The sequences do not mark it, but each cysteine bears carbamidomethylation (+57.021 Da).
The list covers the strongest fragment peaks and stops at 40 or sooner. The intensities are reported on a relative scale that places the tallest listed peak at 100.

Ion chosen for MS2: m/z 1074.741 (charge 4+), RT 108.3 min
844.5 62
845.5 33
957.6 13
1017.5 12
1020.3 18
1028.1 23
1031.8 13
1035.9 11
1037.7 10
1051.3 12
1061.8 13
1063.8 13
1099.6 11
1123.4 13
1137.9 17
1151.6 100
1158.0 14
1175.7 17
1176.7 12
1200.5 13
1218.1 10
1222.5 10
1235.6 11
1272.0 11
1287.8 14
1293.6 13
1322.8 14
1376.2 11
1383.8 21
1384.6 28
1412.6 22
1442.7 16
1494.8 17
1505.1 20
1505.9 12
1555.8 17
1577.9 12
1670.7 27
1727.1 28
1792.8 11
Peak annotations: y7+ = 844.5 | y8+ = 957.6 | y20++ = 1235.6 | b12+ = 1412.6 | b19++ = 1137.9 | y11+ or y32+++ = 1287.8 | y7+ iso1 = 845.5
Potential peptides:
1. AVYTCNEGYQLLGEINYRECDTDGWTNDIPICEVVK via the M+1 peak (prob. 35%)
2. AVYTCNEGYQLLGEIN(+0.98)YRECDTDGWTNDIPICEVVK (prob. 20%)
3. none of these (prob. 45%)
The extra dalton could be deamidation or an isotope peak.
Measured neutral mass: 4294.935 Da (M+1 peak)

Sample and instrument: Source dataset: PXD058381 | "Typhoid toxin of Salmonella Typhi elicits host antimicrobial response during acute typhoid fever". This sample is of Homo sapiens origin. The sample: material: blood plasma, immunodepleted of 14 abundant proteins. For digestion, trypsin was used. Instrument: LTQ Orbitrap Elite; fragmentation: CID. Fragments were measured at unit resolution, so match them within 0.5 m/z.